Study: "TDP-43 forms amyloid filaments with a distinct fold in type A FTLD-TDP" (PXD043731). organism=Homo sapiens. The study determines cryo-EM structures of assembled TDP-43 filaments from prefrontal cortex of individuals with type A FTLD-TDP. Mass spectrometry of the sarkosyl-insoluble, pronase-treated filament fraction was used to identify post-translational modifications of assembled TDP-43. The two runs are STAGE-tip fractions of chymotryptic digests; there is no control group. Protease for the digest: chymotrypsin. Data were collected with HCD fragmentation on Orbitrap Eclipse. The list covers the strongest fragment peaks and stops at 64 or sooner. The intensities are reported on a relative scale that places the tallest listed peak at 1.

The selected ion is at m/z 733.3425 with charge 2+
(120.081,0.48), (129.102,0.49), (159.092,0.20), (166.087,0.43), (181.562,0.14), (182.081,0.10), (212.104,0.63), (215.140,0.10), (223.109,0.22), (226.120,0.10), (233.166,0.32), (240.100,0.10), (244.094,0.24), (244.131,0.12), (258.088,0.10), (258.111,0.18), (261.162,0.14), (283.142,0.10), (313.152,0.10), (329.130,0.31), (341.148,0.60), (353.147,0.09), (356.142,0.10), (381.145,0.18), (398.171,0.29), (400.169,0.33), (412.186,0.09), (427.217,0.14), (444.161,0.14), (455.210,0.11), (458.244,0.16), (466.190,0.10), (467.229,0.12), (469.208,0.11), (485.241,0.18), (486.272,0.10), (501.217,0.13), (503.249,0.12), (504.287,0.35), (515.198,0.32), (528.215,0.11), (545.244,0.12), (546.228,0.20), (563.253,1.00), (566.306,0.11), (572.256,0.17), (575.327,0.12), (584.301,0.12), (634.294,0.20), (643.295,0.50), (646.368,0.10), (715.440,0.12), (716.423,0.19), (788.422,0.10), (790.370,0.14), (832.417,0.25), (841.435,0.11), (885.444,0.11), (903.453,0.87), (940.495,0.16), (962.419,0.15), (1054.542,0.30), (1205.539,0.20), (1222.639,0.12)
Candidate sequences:
#1 LFKDPC[+57.0215]AAPNEGF: almost certain
Chemical formula: C66H96N16O20S
Calculated mass: 1464.6708 Da
Precursor mass error: -0.2 ppm
Explained intensity: 53%
Cleavages seen: 7 of 12
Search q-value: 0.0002
Protein match: Methylosome protein WDR77 (WDR77, Q9BQA1)
Residues: 60-72
Taxon: Homo sapiens
Measured neutral mass: 1464.670 Da
Order taken from the database: L1-F2, K3-D4, P5-A7, N10-E11
Marked peaks:
166.087  y_1
223.109  y_2
466.190  y_4
563.253  y_5
634.294  y_6
962.419  y_9
1205.539  y_11
261.162  b_2
504.287  b_4
832.417  b_7
903.453  b_8
545.244  y_5-H2O
546.228  y_5-NH3
486.272  b_4-H2O
584.301  b_5-NH3
885.444  b_8-H2O
233.166  a_2
283.142  internal APN
329.130  internal PC[+57.0215]A
341.148  internal PNE
398.171  internal PNEG
400.169  internal PC[+57.0215]AA
412.186  internal APNE
444.161  internal DPC[+57.0215]A
501.217  internal KDPC[+57.0215]
120.081  imm F